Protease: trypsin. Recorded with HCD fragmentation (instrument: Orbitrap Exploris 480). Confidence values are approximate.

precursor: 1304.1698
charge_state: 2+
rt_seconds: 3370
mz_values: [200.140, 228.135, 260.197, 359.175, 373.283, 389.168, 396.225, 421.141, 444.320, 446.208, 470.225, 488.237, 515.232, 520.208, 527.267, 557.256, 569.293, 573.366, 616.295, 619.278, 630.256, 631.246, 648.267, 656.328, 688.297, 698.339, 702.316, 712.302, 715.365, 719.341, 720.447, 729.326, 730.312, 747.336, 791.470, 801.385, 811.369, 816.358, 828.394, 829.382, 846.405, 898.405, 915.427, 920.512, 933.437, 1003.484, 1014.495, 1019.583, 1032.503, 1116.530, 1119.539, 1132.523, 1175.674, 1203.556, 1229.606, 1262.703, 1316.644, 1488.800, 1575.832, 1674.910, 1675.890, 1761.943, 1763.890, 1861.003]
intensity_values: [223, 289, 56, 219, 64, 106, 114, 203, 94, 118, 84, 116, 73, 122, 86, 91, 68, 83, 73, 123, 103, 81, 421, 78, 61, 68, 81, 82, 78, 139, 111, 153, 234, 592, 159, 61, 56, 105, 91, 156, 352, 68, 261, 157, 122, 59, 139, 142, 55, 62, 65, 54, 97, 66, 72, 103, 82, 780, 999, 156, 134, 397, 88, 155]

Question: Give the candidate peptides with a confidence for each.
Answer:
1. NIMSSDVVSVSPESGVVEAFEALLK: near certain, 99%

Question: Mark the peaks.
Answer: 260.197 [y2+], 373.283 [y3+], 444.320 [y4+], 573.366 [y5+], 791.470 [y7+], 920.512 [y8+], 1019.583 [y9+], 1175.674 [y11+], 1262.703 [y12+], 1488.800 [y14+], 1575.832 [y15+], 1674.910 [y16+], 1761.943 [y17+], 1861.003 [y18+], 228.135 [b2+], 359.175 [b3+], 446.208 [b4+], 648.267 [b6+], 747.336 [b7+], 846.405 [b8+], 933.437 [b9+], 1032.503 [b10+], 1119.539 [b11+], 515.232 [b5-H2O+], 630.256 [b6-H2O+], 631.246 [b6-NH3+], 729.326 [b7-H2O+], 730.312 [b7-NH3+], 828.394 [b8-H2O+], 829.382 [b8-NH3+], 915.427 [b9-H2O+], 1014.495 [b10-H2O+], 200.140 [a2+], 719.341 [a7+], 389.168 [internal-SSDV], 421.141 [internal-MSSD], 470.225 [internal-PESGV], 569.293 [internal-PESGVV]

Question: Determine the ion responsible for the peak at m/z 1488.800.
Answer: The ion y14+ accounts for m/z 1488.800: the last 14 residues (PESGVVEAFEALLK), charge 1+.

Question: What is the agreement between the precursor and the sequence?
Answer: +3.9 ppm, based on a calculated m/z of 1304.1647.

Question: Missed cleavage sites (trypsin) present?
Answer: It has none.

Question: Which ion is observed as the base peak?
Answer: At m/z 1575.832 the ion is y15+, which denotes the last 15 residues (SPESGVVEAFEALLK), charge 1+.